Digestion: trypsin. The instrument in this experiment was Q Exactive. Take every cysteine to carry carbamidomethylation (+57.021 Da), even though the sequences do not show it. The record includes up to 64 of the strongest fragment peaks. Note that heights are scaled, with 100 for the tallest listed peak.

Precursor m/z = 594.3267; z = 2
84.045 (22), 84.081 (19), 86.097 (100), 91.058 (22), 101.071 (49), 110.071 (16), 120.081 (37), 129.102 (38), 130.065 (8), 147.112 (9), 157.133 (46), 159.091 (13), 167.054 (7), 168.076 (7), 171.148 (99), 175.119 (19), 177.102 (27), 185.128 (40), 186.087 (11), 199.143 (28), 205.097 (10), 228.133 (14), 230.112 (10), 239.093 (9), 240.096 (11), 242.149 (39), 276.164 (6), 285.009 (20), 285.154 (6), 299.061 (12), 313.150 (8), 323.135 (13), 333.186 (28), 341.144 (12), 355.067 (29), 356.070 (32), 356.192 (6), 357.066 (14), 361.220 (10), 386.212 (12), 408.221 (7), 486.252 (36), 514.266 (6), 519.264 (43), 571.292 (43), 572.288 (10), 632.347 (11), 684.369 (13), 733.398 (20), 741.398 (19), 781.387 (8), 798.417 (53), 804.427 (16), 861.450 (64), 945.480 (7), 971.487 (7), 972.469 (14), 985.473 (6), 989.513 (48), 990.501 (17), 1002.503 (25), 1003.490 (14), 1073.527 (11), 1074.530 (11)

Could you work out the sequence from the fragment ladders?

Precursor m/z 594.3267 at 2+ works out to 1186.639 Da neutral mass.

y series, read from the C-terminus, starting from water plus a proton (19.018):
y1 175.119: +156.101 = R
y2 276.164: +101.045 = T
y3 333.186: +57.022 = G
y4 519.264: +186.078 = W
y5 632.347: +113.083 = L/I
y6 733.398: +101.051 = T
y7 804.427: +71.029 = A
y8 861.450: +57.023 = G
y9 989.513: +128.063 = Q
Step from the final y ion to the whole peptide (MH+): 198.13 = a mass that would fit V + V

Reading, N- to C-terminus: [198.13]QGATLWGTR (unresolved stretches are given as masses). L stands for leucine or isoleucine, which have the same mass.

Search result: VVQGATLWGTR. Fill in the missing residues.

198.13 = VV (calculated 198.137)
Total: 1186.646 Da calculated, 1186.639 Da from the precursor.

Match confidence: 99%
Peaks accounted for:
m/z 84.045: immonium Q-NH3
m/z 86.097: immonium L/I
m/z 101.071: immonium Q
m/z 159.091: immonium W
m/z 171.148: a2
m/z 175.119: y1
m/z 199.143: b2
m/z 230.112: internal GAT
m/z 276.164: y2
m/z 285.154: internal VQG
m/z 333.186: y3
m/z 356.192: internal VQGA
m/z 486.252: y9-H2O^2+
m/z 519.264: y4
m/z 632.347: y5
m/z 733.398: y6
m/z 804.427: y7
m/z 861.450: y8
m/z 971.487: y9-H2O
m/z 972.469: y9-NH3
m/z 989.513: y9